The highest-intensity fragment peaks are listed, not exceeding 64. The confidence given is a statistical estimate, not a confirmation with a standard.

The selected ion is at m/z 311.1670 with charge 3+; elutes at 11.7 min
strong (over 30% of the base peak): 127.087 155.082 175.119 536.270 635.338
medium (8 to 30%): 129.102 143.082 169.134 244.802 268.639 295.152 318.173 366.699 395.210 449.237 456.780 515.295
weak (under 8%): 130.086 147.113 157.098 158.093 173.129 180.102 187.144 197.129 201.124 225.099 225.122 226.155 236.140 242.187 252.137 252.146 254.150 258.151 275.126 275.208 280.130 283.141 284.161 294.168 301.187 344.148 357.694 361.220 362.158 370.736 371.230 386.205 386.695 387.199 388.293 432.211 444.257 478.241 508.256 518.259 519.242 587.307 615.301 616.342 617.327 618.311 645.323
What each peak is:
- 127.087: int. GP-CO
- 143.082: b1
- 155.082: int. GP
- 158.093: y1-NH3
- 169.134: int. PV-CO
- 175.119: y1
- 197.129: int. PV
- 225.099: int. SH
- 225.122: y3²⁺
- 244.802: y6³⁺
- 254.150: int. GPV
- 268.639: y4²⁺
- 275.126: int. HH
- 284.161: int. PVS
- 294.168: y2-H2O
- 295.152: y2-NH3
- 318.173: y5²⁺
- 344.148: int. SHH-H2O
- 357.694: y6-H2O²⁺
- 362.158: int. SHH
- 366.699: y6²⁺
- 386.205: y7-H2O²⁺
- 386.695: y7-NH3²⁺
- 395.210: y7²⁺
- 432.211: y3-NH3
- 449.237: y3
- 518.259: y4-H2O
- 519.242: y4-NH3
- 536.270: y4
- 617.327: y5-H2O
- 618.311: y5-NH3
- 635.338: y5
Best hit: (+43.01)-VGPVSHHR (99%)
Mods: carbamylation on the N-terminus
Molecular formula: C39H62N16O11
Theoretical neutral mass: 930.4784 Da
Matched intensity: 80%
Cleavages seen: 6 of 7
Protein's organism: Homo sapiens
Precursor neutral mass: 930.479 Da

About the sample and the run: Species sampled: Homo sapiens. Sample conditions: clinical group: histologically normal; time: adult; material: monocytes; extract: basic reversed-phase peptide fractionation; method: basic reversed-phase fractionation, LTQ Orbitrap Elite; fraction: 25. The proteins underwent trypsin digestion. Tandem mass spectra were obtained by HCD.